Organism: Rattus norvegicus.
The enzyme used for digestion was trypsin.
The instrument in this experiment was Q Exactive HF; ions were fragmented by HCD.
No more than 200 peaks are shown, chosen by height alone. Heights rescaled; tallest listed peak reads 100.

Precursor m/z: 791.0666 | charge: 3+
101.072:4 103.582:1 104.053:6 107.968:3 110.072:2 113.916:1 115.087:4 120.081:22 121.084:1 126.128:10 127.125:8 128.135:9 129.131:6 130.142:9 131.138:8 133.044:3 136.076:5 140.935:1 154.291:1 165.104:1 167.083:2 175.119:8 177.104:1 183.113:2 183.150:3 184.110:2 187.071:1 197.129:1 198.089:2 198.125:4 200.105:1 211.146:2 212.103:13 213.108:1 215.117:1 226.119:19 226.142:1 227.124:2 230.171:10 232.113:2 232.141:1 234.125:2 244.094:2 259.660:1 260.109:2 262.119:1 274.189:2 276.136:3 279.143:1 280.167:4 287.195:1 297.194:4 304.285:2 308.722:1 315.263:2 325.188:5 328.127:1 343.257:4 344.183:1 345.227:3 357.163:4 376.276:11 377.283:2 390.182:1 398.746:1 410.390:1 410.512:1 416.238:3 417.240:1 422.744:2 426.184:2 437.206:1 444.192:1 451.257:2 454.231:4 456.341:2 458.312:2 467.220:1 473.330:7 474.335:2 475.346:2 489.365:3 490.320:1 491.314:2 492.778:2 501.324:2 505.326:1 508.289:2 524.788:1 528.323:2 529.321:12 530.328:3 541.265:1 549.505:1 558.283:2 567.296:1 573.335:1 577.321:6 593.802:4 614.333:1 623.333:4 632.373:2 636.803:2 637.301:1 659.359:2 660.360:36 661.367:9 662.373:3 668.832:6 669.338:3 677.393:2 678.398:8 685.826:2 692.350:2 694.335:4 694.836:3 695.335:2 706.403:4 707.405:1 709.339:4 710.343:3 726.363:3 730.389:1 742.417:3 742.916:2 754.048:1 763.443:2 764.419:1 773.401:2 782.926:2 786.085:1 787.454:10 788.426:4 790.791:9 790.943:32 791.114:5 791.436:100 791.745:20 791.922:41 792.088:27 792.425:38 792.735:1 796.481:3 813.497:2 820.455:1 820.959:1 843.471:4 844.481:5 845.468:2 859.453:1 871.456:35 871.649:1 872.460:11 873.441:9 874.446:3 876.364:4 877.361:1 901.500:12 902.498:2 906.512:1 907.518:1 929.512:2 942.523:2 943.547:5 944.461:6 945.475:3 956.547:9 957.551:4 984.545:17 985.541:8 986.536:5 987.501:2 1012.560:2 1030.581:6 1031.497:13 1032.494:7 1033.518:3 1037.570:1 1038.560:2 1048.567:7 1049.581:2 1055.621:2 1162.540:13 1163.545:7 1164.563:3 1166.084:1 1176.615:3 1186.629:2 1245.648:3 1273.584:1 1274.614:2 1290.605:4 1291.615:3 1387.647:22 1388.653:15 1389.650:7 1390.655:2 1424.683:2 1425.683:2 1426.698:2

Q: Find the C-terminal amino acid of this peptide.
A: R = arginine.

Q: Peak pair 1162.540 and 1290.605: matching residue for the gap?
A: Difference 128.065, in line with glutamine (Q) (residue mass 128.059).

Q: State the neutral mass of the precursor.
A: Applying (m/z − 1.00728) × 3 yields 2370.178 Da.

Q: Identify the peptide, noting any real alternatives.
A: [TMT6plex]-GEIMPNIPQMSAFW[Dioxidation]YAVR
Estimated confidence: 0.90
Competing matches: -

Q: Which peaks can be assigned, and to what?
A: 101.072 is immonium Q, 104.053 is immonium M, 120.081 is immonium F, 121.084 is immonium F isotope, 126.128 is reporter, 127.125 is reporter, 128.135 is reporter, 129.131 is reporter, 130.142 is reporter, 131.138 is reporter, 136.076 is immonium Y, 175.119 is y1, 183.150 is internal-IP-CO, 184.110 is internal-PN-CO, 198.125 is internal-PQ-CO, 211.146 is internal-IP, 212.103 is internal-PN, 213.108 is internal-PN isotope, 226.119 is internal-PQ, 227.124 is internal-PQ isotope, 230.171 is intact tag, 232.113 is internal-QM-CO, 260.109 is internal-QM, 274.189 is y2, 287.195 is b1, 325.188 is internal-PNI, 345.227 is y3, 357.163 is internal-PQM, 416.238 is b2, 417.240 is b2 isotope, 444.192 is internal-PQMS, 501.324 is a3, 508.289 is y4, 529.321 is b3, 530.328 is b3 isotope, 636.803 is y10-H2O²⁺, 637.301 is y10-H2O²⁺ isotope, 660.360 is b4, 661.367 is b4 isotope, 662.373 is b4 2nd isotope, 685.826 is y11-NH3²⁺, 694.335 is y11²⁺, 694.836 is y11²⁺ isotope, 695.335 is y11²⁺ 2nd isotope, 709.339 is y5-NH3, 710.343 is y5-NH3 isotope, 726.363 is y5, 871.456 is b6, 872.460 is b6 isotope, 873.441 is y6, 874.446 is y6 isotope, 944.461 is y7, 956.547 is a7, 957.551 is a7 isotope, 984.545 is b7, 985.541 is b7 isotope, 986.536 is b7 2nd isotope, 1031.497 is y8, 1032.494 is y8 isotope, 1162.540 is y9, 1163.545 is y9 isotope, 1273.584 is y10-NH3, 1290.605 is y10, 1291.615 is y10 isotope, 1387.647 is y11, 1388.653 is y11 isotope, 1389.650 is y11 2nd isotope, 1390.655 is y11 3rd isotope

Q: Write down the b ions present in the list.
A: b1, b2, b3, b4, b6 and b7.

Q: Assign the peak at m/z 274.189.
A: What appears at m/z 274.189 is y2, namely the last 2 residues (VR), charge 1+.